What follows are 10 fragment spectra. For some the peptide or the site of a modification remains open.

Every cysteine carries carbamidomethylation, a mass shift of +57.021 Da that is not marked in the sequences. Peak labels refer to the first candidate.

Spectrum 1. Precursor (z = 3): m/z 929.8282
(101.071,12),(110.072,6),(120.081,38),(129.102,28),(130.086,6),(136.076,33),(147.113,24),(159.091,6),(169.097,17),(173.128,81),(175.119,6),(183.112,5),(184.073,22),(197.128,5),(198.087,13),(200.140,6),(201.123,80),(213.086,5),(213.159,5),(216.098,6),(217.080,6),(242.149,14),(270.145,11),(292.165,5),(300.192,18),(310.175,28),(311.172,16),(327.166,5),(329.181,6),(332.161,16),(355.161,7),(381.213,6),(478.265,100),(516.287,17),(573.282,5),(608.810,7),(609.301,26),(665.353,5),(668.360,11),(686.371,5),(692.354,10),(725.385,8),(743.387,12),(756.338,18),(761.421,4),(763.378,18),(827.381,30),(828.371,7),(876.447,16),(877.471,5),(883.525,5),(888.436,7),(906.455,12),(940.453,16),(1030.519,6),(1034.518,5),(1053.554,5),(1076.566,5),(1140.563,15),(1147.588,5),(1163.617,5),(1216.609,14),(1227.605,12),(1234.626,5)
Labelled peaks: y1 +K 147.113, y2 +Y 310.175, y3 +A 381.213, y4 +P 478.265, y5 +M 609.301, y6 +M(ox) 756.338, y7 +A 827.381, y8 +L 940.453, y9 +L 1053.554, y10 +S 1140.563, y11 +S 1227.605, b2 +TV 201.123, b3 +V 300.192, b6 +GSE 573.282, b7 +L 686.371, b8 +G 743.387, b9 +Y 906.455, b11 +LQ 1147.588, b12 +S 1234.626, y1-H2O 129.102, y1-NH3 130.086, y2-H2O 292.165, y7-CH4SO 763.378, y21-NH3++ 1163.617, b2-H2O 183.112, b7-H2O 668.360, b8-H2O 725.385, b9-H2O 888.436, b12-H2O 1216.609, a2 173.128, internal PA 169.097, internal QS-H2O 198.087, internal LV 213.159, internal QS 216.098, internal SE 217.080, internal LQ 242.149, internal LQS-H2O 311.172, internal LQS 329.181, internal LAM(ox) 332.161, imm(Q) 101.071, imm(Y) 136.076
Assignment: TVVGSELGYLQSLVLSSLLAM(ox)MPAYK as its M+1 isotope
Confidence in the match: good

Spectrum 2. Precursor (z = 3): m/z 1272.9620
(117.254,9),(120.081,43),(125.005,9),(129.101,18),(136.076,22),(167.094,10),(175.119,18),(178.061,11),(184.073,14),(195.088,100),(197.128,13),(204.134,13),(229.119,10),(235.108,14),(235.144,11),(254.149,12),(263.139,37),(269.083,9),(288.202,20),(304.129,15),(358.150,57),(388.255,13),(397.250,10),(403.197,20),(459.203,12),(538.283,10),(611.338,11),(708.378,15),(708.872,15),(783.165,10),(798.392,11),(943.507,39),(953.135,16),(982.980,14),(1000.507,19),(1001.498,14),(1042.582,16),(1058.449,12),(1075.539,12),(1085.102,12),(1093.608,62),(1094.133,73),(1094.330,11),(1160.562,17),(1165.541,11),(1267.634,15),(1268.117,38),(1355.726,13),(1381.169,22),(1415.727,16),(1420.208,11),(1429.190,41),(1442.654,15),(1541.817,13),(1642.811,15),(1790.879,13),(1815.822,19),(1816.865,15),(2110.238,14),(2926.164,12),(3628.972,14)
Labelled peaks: y1 +R 175.119, y11 1160.562, y13 +VR 1415.727, y13++ 708.378, y19++ 1075.539, y23++ 1267.634, y26++ +PPE 1429.190, b2 +YV 263.139, y26-H2O++ 1420.208, a2 235.144, imm(F) 120.081, imm(Y) 136.076
Assignment: YVIDFYSAPPEPTGEPVFYLDVRPAVTVTGACER as its M+1 isotope
Confidence in the match: tentative

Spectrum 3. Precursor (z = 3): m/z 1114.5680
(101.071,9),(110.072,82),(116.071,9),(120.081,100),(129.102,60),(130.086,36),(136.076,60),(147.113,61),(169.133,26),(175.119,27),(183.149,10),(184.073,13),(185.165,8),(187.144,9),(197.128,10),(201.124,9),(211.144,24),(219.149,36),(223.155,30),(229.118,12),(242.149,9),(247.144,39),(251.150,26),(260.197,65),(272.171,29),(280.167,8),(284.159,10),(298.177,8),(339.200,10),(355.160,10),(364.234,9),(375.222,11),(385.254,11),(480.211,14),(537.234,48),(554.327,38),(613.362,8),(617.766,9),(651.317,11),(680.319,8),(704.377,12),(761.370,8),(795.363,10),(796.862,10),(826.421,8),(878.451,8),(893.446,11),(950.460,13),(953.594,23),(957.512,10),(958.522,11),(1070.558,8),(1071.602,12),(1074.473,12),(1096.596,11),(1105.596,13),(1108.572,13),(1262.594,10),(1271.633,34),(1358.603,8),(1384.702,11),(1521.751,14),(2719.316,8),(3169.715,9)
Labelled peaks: y1 +K 147.113, y2 +L 260.197, y3 +D 375.222, y6 +TID 704.377, y10 1108.572, y11 +Y 1271.633, b2 +FV 247.144, b8 826.421, b14++ 796.862, y1-H2O 129.102, y1-NH3 130.086, b24-H2O 2719.316, a2 219.149, internal LS 201.124, internal LH-CO 223.155, internal ID 229.118, internal LQ 242.149, internal LH 251.150, internal LLH 364.234, imm(Q) 101.071, imm(H) 110.072, imm(F) 120.081, imm(Y) 136.076
Assignment: FVLSNGHACMLQYALLHLYGYALTIDDLK as its M+2 isotope
Confidence in the match: fair
Runners-up: FVLSN(deam)GHACMLQYALLHLYGYALTIDDLK as its M+1 isotope, speculative; FVLSNGHACMLQ(deam)YALLHLYGYALTIDDLK as its M+1 isotope, speculative
The 1 Da shift has two readings: isotope or deamidation.

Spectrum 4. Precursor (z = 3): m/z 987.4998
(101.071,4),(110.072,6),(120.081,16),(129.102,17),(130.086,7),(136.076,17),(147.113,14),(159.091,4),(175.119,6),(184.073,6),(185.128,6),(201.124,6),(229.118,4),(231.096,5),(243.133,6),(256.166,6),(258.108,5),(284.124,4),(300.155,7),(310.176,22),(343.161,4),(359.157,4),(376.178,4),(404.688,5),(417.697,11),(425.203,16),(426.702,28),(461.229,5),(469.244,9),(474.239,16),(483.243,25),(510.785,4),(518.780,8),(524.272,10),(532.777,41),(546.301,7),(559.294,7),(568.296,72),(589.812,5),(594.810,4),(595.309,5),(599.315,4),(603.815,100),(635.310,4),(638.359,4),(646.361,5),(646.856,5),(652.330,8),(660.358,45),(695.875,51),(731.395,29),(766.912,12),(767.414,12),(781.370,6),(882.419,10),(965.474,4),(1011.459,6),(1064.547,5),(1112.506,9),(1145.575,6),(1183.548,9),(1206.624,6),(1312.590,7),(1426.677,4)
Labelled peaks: y1 +K 147.113, y2 +Y 310.176, y3 +D 425.203, y4 +V 524.272, y5 +Q 652.330, y6 +E 781.370, y7 +T 882.419, y8 +E 1011.459, y9 +T 1112.506, y10 +A 1183.548, y11 +E 1312.590, b7++ 376.178, b8++ +T 426.702, b9 +L 965.474, b9++ 483.243, b10 +V 1064.547, b10++ 532.777, b11++ +A 568.296, b12 +A 1206.624, b12++ 603.815, b13++ +L 660.358, b14++ +A 695.875, b15++ +A 731.395, b16++ +A 766.912, y1-H2O 129.102, y1-NH3 130.086, b8-H2O++ 417.697, b9-H2O++ 474.239, b11-H2O++ 559.294, b12-H2O++ 594.810, internal AL 185.128, internal TE 231.096, internal LE 243.133, internal AAL 256.166, internal EQ 258.108, internal QVD 343.161, internal TEQ 359.157, imm(Q) 101.071, imm(H) 110.072, imm(Y) 136.076, b12-H2O++ isotope 595.309, b16++ isotope 767.414
Assignment: DTRPSGHTLVAALAAALEATETEQVDYK as its M+3 isotope
Confidence in the match: firm

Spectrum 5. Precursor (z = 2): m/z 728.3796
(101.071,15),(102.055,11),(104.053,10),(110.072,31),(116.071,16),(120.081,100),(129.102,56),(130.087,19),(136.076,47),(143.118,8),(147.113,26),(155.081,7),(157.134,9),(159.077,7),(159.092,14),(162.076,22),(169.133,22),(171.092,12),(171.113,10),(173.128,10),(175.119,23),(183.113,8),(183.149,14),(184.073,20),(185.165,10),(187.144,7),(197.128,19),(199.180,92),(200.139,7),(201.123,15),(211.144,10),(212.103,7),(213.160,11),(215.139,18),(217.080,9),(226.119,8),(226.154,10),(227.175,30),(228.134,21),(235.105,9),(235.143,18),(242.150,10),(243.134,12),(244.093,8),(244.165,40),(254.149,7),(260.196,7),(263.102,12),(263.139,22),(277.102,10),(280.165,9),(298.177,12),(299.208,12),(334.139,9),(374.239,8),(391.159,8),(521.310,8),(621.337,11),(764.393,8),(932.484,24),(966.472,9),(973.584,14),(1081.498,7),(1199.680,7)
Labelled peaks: y1 +K 147.113, y2 +I 260.196, y4 +FN 521.310, y6 +NE 764.393, y8 +AM 966.472, b2 +LI 227.175, b3 +F 374.239, b9 1081.498, y1-H2O 129.102, y1-NH3 130.087, a2 199.180, internal FDA 334.139, internal NEF 391.159, imm(E) 102.055, imm(M) 104.053, imm(F) 120.081
Assignment: LIFDAMNEFNIK as its M+1 isotope
Confidence in the match: good

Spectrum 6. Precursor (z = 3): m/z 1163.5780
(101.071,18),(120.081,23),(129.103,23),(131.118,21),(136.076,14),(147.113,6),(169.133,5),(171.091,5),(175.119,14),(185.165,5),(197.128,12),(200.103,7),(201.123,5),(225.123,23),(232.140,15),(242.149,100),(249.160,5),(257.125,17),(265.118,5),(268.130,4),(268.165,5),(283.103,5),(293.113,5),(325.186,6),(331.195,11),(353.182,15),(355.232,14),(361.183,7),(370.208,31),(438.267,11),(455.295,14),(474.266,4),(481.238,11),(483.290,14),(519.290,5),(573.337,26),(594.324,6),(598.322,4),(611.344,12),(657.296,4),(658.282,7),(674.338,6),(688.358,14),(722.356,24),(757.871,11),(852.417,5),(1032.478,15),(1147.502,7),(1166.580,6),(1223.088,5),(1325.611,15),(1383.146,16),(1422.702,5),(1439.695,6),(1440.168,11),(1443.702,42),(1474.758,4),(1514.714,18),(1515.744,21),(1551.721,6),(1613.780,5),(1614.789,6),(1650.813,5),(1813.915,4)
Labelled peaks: none made
Assignment: no peptide assigned

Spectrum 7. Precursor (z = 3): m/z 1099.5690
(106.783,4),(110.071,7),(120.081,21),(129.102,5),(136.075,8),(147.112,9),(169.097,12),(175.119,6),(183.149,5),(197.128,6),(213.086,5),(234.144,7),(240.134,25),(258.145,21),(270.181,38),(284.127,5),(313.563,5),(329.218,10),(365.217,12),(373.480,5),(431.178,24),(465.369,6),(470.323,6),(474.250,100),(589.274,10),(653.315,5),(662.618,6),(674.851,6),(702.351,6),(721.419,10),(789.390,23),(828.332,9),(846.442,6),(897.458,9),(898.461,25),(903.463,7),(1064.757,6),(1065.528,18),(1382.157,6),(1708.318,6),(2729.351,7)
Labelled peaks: y1 +R 175.119, y4 +PAM 474.250, y5 +D 589.274, y6 +L 702.351, y7 +S 789.390, y9 +YI 1065.528, b3 +VSA 258.145, b8 721.419, b2-H2O 169.097, b3-H2O 240.134, internal VP 197.128, internal DP 213.086, internal VPAP 365.217, internal SDLN(deam) 431.178, imm(Y) 136.075
Assignment: VSAVPAPVPSDLN(deam)EGDLLLETLYISLDPAMR
Confidence in the match: fair
Runners-up: VSAVPAPVPSDLNEGDLLLETLYISLDPAMR as its M+1 isotope, speculative
The 1 Da shift has two readings: isotope or deamidation.

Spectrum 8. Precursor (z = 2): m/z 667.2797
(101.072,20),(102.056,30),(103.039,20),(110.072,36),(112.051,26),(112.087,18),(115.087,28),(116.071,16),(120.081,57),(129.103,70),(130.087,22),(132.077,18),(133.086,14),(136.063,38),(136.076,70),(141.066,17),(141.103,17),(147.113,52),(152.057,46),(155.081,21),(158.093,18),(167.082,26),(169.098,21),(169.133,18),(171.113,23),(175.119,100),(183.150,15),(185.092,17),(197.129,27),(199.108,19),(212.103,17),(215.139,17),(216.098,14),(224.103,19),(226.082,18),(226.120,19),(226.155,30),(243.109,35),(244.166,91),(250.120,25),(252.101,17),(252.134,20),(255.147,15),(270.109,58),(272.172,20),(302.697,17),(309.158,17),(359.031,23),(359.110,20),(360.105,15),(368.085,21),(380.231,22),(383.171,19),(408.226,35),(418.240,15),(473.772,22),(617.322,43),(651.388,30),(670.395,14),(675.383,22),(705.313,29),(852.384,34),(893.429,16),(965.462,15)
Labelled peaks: y1 +R 175.119, y3 +KD 418.240, y6 +GDD 705.313, y7 +F 852.384, y8 +I 965.462, b3 +S(ph)AE 368.085, y1-NH3 158.093, b2-H3PO4 141.066, b3-H3PO4 270.109, imm(E) 102.056, imm(R-NH3) 112.087, imm(F) 120.081
Assignment: S(ph)AEIFGDDKDR as its M+1 isotope
Confidence in the match: firm

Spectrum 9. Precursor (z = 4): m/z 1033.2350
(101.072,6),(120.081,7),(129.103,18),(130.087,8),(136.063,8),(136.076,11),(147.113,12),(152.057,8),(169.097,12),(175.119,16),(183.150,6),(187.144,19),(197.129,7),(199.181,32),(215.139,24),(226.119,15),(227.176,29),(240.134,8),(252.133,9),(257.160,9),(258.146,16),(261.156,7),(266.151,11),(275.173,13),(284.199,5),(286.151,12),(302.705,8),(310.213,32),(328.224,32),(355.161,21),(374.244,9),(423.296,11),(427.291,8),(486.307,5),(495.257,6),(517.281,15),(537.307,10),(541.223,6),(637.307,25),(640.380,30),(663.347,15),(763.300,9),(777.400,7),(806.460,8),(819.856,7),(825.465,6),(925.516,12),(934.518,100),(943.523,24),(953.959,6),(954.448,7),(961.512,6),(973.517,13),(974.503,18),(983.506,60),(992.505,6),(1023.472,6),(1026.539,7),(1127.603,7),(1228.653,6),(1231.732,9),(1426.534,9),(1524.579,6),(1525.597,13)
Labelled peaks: y1 +K 147.113, y2 +N 261.156, y4 +SF 495.257, y6 +PA 663.347, y9 +PVN 973.517, b10 1026.539, y1-H2O 129.103, y1-NH3 130.087, imm(Q) 101.072, imm(F) 120.081
Assignment: KSNQNLNAGVT(ph)PAADADQPQEPPAPATPIT(ph)PVNPASFNK as its M+2 isotope
Confidence in the match: speculative
Runners-up: KSNQNLNAGVT(ph)PAADADQPQEPPAPAT(ph)PITPVNPASFNK as its M+2 isotope, speculative; KSNQNLNAGVTPAADADQPQEPPAPAT(ph)PIT(ph)PVNPASFNK as its M+2 isotope, speculative
Same sequence; the site is what is uncertain.

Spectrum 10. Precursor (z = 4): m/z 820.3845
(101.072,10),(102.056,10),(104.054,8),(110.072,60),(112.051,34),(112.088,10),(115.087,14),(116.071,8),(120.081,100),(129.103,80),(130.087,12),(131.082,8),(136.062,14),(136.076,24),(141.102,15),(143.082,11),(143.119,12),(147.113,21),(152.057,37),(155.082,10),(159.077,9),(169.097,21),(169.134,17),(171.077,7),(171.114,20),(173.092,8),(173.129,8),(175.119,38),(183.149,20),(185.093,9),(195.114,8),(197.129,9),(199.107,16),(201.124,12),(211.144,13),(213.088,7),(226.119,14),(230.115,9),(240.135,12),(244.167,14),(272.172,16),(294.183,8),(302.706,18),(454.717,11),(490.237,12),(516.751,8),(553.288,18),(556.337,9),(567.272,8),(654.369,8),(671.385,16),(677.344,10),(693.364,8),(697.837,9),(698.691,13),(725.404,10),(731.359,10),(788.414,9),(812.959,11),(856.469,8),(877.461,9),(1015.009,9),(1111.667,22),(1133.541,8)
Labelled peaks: y1 +R 175.119, y5 553.288, b2 +TP 199.107, b9++ 454.717, b10++ +A 490.237, y9-H3PO4 877.461, y20-H3PO4++ 1015.009, b11-H2O++ 516.751, b12-H2O 1133.541, b12-H2O++ 567.272, a2 171.114, internal PPV 294.183, imm(Q) 101.072, imm(M) 104.054, imm(H) 110.072, imm(R-NH3) 112.088, imm(F) 120.081
Assignment: TPSQTQHGAAATPPVSTPFSMAHAALS(ph)PHGSR as its M+1 isotope
Confidence in the match: speculative

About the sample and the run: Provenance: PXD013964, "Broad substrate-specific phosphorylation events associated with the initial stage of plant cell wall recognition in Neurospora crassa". organism=Neurospora crassa. For digestion, trypsin was used. The instrument was Q Exactive.